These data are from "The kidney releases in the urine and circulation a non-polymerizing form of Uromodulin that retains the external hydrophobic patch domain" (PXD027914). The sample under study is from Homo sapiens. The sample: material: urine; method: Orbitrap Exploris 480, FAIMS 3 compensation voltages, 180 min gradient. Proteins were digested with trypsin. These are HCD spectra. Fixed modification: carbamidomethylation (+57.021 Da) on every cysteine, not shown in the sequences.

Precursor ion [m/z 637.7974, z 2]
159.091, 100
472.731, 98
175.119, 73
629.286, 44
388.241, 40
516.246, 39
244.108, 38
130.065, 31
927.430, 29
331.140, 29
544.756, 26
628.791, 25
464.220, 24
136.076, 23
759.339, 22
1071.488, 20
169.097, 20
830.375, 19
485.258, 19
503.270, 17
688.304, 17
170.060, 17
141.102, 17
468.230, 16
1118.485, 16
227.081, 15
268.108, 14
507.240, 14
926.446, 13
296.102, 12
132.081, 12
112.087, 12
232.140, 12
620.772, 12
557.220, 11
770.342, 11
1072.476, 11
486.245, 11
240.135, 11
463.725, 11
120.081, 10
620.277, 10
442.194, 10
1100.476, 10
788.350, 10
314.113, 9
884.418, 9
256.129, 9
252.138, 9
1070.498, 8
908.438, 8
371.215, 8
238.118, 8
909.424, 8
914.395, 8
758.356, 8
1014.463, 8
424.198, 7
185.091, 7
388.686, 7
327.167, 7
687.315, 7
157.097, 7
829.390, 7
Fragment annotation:
* 175.119 = y(1)
* 388.241 = y(3)
* 503.270 = y(4)
* 388.686 = y(7)^2
* 472.731 = y(9)^2
* 516.246 = y(10)^2
* 544.756 = y(11)^2
* 244.108 = b(2)
* 331.140 = b(3)
* 1100.476 = b(11)
* 371.215 = y(3)-NH3
* 485.258 = y(4)-H2O
* 486.245 = y(4)-NH3
* 687.315 = y(6)-H2O
* 688.304 = y(6)-NH3
* 758.356 = y(7)-H2O
* 759.339 = y(7)-NH3
* 829.390 = y(8)-H2O
* 830.375 = y(8)-NH3
* 926.446 = y(9)-H2O
* 927.430 = y(9)-NH3
* 463.725 = y(9)-H2O^2
* 464.220 = y(9)-NH3^2
* 1014.463 = y(10)-NH3
* 507.240 = y(10)-H2O^2
* 1070.498 = y(11)-H2O
* 1071.488 = y(11)-NH3
* 1072.476 = a(11)
* 628.791 = parent-H2O^2
* 629.286 = parent-NH3^2
* 141.102 = int PA-CO
* 157.097 = int SP-CO
* 169.097 = int PA
* 185.091 = int SP
* 238.118 = int SPA-H2O
* 240.135 = int PAA
* 256.129 = int SPA
* 327.167 = int SPAA
* 442.194 = int PAASD
* 557.220 = int PAASDD
* 112.087 = Imm-R-NH3
* 159.091 = Imm-W
Assignment: WGSPAASDDGRR (prob. 99%)
Mods: none
Molecular formula: C52H79N19O19
Explained intensity: 77%
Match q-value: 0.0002